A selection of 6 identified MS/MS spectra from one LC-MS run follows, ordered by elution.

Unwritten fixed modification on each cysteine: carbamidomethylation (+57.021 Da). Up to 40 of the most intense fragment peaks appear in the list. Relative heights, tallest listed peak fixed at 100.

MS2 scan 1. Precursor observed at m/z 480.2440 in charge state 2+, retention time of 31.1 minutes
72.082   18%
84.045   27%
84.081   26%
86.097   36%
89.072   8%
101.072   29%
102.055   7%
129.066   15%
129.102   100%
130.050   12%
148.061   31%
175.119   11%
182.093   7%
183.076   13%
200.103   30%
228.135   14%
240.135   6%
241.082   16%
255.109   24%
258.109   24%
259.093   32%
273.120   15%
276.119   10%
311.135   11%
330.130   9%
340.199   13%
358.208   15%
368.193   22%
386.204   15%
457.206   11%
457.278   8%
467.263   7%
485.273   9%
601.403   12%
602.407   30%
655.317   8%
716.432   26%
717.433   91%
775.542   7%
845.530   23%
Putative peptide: AGGSIVQAQE (0.99)
PTMs: none; Mass error: +1.5 ppm; Share of listed intensity explained: 45%; Cleavages seen: 6 of 9
Labelled peaks: imm(V) (72.082), imm(E-H2O) (84.045), imm(L/I) (86.097), a2 (101.072), imm(E) (102.055), b2 (129.066), y1-H2O (130.050), y1 (148.061), b4-H2O (255.109), y2-H2O (258.109), y2-NH3 (259.093), b4 (273.120), y2 (276.119), y3-NH3 (330.130), a5 (358.208), b5-H2O (368.193), b5 (386.204), y4-H2O (457.206), a6 (457.278), b6-H2O (467.263), b6 (485.273)

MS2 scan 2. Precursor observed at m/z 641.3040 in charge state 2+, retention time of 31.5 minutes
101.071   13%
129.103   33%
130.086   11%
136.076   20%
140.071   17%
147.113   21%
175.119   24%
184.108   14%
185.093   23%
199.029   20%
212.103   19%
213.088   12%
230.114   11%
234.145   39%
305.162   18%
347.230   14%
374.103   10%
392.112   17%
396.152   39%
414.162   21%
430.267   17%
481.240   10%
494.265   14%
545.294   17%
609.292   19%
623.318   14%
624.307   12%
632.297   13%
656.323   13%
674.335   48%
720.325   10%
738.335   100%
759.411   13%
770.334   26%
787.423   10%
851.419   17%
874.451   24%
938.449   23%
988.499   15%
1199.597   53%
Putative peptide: QTNSIEDM[Oxidation]ISK (0.99)
PTMs: oxidation on M8; Mass error: +1.3 ppm; Share of listed intensity explained: 66%; Cleavages seen: 9 of 10
Labelled peaks: a1 (101.071), y1-H2O (129.103), y1-NH3 (130.086), y1 (147.113), b2-H2O (212.103), b2-NH3 (213.088), b2 (230.114), y2 (234.145), y3 (347.230), int EDM[Oxidation]-H2O (374.103), int EDM[Oxidation] (392.112), b4-NH3 (414.162), y4-CH4SO (430.267), y4 (494.265), y5-CH4SO (545.294), y5 (609.292), parent-H2O 2+ (632.297), y6-CH4SO (674.335), y6-H2O (720.325), y6 (738.335), b7-H2O (770.334), y7-CH4SO (787.423), y7 (851.419), y8-CH4SO (874.451), y8 (938.449), y9-CH4SO (988.499)

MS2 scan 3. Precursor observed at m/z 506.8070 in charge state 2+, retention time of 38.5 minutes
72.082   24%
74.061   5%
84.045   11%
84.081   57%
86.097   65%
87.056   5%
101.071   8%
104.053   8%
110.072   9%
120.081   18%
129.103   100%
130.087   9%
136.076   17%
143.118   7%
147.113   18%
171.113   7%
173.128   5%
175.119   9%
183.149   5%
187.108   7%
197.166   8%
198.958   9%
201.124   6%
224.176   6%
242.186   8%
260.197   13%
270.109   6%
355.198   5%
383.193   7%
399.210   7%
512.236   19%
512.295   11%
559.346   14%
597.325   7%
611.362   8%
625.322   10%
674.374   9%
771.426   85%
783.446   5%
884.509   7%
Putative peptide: KIPVEDALK (0.99)
PTMs: none; Mass error: +3.0 ppm; Share of listed intensity explained: 69%; Cleavages seen: 5 of 8
Labelled peaks: imm(V) (72.082), imm(E-H2O) (84.045), imm(K-NH3) (84.081), imm(L/I) (86.097), y1-H2O (129.103), y1-NH3 (130.087), y1 (147.113), b2-H2O (224.176), b2 (242.186), y2 (260.197), int PVEDA (512.236), int PVEDAL (625.322), y6 (674.374), y7 (771.426), y8 (884.509)

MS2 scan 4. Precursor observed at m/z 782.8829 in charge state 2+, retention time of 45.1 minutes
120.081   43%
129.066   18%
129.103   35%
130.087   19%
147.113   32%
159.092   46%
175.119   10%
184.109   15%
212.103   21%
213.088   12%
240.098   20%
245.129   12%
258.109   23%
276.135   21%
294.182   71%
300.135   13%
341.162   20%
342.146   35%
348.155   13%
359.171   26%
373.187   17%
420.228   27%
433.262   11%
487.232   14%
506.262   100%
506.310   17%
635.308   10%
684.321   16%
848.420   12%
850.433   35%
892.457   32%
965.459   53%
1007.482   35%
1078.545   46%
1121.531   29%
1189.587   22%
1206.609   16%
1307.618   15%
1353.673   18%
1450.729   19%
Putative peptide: NPFQLDSKEPDFK (0.90)
PTMs: none; Mass error: -3.6 ppm; Share of listed intensity explained: 68%; Cleavages seen: 10 of 12
Labelled peaks: imm(F) (120.081), y1-H2O (129.103), y1-NH3 (130.087), y1 (147.113), a2 (184.109), b2 (212.103), int PD (213.088), int PF (245.129), int FQ (276.135), y2 (294.182), b3-H2O (341.162), b3-NH3 (342.146), b3 (359.171), int PFQ (373.187), b4 (487.232), y4 (506.262), y5 (635.308), y7 (850.433), y8 (965.459), y9 (1078.545), y10-NH3 (1189.587), y10 (1206.609), y11 (1353.673), y12 (1450.729)

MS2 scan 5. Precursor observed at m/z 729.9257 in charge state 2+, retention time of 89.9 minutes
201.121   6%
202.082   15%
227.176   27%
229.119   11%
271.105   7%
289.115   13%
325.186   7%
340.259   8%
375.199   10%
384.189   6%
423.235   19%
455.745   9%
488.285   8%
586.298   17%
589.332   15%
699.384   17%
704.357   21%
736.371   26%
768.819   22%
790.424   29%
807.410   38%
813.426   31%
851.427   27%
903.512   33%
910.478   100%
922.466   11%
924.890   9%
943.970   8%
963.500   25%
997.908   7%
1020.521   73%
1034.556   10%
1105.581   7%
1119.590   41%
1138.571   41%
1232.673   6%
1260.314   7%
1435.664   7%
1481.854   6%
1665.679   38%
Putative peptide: ILIVGGVAGGASFAAR (0.90)
PTMs: none; Mass error: +1.0 ppm; Share of listed intensity explained: 30%; Cleavages seen: 6 of 15
Labelled peaks: b2 (227.176), b3 (340.259), y8 (736.371), y9 (807.410), y11 (963.500), y12 (1020.521), y13 (1119.590), y14 (1232.673)

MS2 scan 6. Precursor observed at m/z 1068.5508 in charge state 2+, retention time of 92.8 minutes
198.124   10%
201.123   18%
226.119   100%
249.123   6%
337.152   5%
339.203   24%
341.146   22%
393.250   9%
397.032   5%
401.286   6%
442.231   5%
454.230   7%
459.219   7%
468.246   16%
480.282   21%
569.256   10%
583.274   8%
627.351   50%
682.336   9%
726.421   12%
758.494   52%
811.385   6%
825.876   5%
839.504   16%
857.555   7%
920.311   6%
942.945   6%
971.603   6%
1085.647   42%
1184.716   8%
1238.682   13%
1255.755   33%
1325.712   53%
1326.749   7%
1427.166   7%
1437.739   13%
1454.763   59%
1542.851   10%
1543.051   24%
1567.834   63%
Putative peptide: DIDPQIESGINDLVFSFVK (0.99)
PTMs: none; Mass error: +3.9 ppm; Share of listed intensity explained: 68%; Cleavages seen: 9 of 18
Labelled peaks: int PQ-CO (198.124), a2 (201.123), int PQ (226.119), int PQI (339.203), int DPQ (341.146), y3 (393.250), int NDLV (442.231), int IDPQ (454.230), int PQIE (468.246), y4 (480.282), b5 (569.256), y5 (627.351), b6 (682.336), y6 (726.421), b7 (811.385), y7 (839.504), y11 (1238.682), y12 (1325.712), y13-NH3 (1437.739), y13 (1454.763), y14 (1567.834)

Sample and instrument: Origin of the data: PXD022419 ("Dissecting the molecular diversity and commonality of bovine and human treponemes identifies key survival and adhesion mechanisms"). The digesting enzyme was trypsin. The mass spectrometer was Q Exactive.